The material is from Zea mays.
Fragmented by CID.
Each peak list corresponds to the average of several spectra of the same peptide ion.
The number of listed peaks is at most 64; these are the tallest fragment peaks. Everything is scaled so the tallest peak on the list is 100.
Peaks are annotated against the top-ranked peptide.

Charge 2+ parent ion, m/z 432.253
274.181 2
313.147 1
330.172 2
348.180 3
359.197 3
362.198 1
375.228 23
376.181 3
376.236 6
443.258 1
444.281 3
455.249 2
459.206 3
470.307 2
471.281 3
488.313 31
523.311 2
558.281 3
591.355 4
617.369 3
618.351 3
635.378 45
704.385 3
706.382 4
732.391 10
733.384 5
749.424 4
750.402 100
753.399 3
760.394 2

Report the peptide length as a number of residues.
7 residues long.

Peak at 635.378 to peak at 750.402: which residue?
The observed gap, 115.024, agrees with the residue mass of asparagine (N) with deamidation, 115.027.

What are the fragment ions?
274.181 y2 +VR, 375.228 y3 +T, 488.313 y4 +I, 635.378 y5 +F, 750.402 y6 +N[+0.9840], 376.181 b3 +LN[+0.9840]F, 470.307 y4-H2O, 471.281 y4-NH3, 617.369 y5-H2O, 618.351 y5-NH3, 732.391 y6-H2O, 733.384 y6-NH3, 362.198 int(FIT), 376.236 y3 isotope

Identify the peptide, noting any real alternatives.
1) LN[+0.9840]FITVR (high, 99%)